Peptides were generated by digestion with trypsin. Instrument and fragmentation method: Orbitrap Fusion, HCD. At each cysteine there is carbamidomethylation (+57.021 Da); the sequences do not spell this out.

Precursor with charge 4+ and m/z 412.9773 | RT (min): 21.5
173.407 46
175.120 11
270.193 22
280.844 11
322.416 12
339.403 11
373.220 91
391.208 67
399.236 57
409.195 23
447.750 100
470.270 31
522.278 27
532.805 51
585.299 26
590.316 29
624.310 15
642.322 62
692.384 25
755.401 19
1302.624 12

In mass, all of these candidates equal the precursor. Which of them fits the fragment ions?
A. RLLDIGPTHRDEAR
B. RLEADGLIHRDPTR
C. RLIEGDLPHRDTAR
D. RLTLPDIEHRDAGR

The peptide is RLEADGLIHRDPTR (B). Matches among the b and y ions: 2 for A, 12 for B, 5 for C and 2 for D.

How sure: secure, 99%
Peak labels: 175.120 [y1] | 270.193 [b2] | 373.220 [y3] | 391.208 [y6++] | 399.236 [b3] | 409.195 [HRD internal] | 447.750 [y7++] | 470.270 [b4] | 522.278 [IHRD internal] | 532.805 [y9++] | 585.299 [b5] | 590.316 [y10++] | 624.310 [b6-H2O] | 642.322 [b6] | 755.401 [b7]